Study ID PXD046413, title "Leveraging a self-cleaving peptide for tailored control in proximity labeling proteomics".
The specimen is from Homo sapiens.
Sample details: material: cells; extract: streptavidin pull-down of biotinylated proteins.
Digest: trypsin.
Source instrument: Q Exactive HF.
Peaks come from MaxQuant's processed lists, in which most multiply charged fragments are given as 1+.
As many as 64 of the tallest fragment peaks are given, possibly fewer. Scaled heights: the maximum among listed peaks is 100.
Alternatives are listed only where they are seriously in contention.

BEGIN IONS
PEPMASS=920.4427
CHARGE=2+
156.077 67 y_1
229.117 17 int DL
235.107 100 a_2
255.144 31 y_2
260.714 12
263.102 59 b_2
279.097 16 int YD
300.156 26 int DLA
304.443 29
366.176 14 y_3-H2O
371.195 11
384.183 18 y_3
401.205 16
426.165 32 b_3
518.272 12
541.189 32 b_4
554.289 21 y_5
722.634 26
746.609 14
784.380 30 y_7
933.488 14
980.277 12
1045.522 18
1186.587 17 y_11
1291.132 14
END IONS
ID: DFYDLAAFITEGLEVH
Probability: 0.99
Other contenders: -
Share of listed intensity explained: 73%
Backbone bonds with an ion: 9 of 15
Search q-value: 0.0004
Protein: Lon protease homolog, mitochondrial (LONP1, P36776)
Observed mass: 1838.871 Da
Stretches of unproven order: D1-F2, A6-I9, T10-E11, G12-L13